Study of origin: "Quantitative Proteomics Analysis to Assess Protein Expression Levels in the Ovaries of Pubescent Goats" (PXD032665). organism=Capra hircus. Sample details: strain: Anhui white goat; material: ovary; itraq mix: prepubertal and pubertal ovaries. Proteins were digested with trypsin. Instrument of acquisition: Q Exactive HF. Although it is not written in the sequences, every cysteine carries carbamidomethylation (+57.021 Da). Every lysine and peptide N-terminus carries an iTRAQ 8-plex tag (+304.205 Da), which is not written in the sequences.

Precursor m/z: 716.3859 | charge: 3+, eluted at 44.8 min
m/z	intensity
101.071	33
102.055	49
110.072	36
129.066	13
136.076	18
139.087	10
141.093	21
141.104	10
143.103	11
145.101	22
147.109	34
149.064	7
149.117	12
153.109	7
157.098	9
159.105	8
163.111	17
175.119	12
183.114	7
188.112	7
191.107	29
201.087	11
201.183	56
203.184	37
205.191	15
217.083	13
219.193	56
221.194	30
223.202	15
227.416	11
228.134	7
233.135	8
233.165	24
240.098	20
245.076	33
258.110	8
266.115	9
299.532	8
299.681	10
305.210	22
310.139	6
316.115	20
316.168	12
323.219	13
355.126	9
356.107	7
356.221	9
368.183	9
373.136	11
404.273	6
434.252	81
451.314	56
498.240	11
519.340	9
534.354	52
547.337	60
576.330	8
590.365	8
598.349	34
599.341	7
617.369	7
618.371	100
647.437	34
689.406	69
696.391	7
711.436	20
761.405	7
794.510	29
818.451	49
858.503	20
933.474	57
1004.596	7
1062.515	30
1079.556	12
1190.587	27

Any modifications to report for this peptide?
Reportable modification: yes; oxidation on M12.

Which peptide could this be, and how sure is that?
ELAAEDEQVFLM[Oxidation]K (confident)

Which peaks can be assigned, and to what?
y1	451.314
y2	598.349
y2++	299.681
y3	711.436
y3++	356.221
y4	858.503
b1	434.252
b2	547.337
b3	618.371
b4	689.406
b5	818.451
b6	933.474
b7	1062.515
b8	1190.587
y2-CH4SO	534.354
y3-CH4SO	647.437
a2	519.340
imm. Q	101.071
imm. E	102.055
intact tag	305.210

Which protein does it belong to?
Dynein light intermediate chain (A0A8C2Y3F1), residues 353 to 365; number of other genes with the same peptide: 2.

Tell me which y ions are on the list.
y1, y2, y3 and y4.

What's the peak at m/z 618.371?
m/z 618.371, ion b3, the first 3 residues (ELA), charge 1+.

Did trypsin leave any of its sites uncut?
No site was missed.